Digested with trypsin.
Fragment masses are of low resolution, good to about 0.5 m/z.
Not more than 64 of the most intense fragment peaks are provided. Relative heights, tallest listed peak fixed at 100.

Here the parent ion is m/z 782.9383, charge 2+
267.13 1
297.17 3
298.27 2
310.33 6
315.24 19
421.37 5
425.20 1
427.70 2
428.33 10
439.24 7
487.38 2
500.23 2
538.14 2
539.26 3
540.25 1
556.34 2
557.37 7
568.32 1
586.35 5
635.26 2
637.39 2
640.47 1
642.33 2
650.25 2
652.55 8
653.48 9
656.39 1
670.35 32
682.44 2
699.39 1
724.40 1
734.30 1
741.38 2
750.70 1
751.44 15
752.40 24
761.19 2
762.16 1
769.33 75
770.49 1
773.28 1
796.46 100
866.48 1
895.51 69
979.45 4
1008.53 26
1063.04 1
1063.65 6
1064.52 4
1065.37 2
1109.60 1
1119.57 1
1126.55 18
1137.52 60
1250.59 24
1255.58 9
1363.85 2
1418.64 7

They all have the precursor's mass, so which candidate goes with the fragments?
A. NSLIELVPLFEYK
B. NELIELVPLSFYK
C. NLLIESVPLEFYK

Best fit: A
Matched b and y ions by option: 21 for A, 4 for B and 12 for C.

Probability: 0.99
Interpreted peaks:
- y2, 310.33
- y3, 439.24
- y4, 586.35
- y6, 796.46
- y7, 895.51
- y8, 1008.53
- y9, 1137.52
- y10, 1250.59
- b3, 315.24
- b4, 428.33
- b5, 557.37
- b6, 670.35
- b7, 769.33
- b9, 979.45
- b10, 1126.55
- b11, 1255.58
- b12, 1418.64
- y3-18, 421.37
- b3-18, 297.17
- b5-18, 539.26
- b6-17, 653.48
- b7-18, 751.44
- b7-17, 752.40
- a7, 741.38
- b7 isotope, 770.49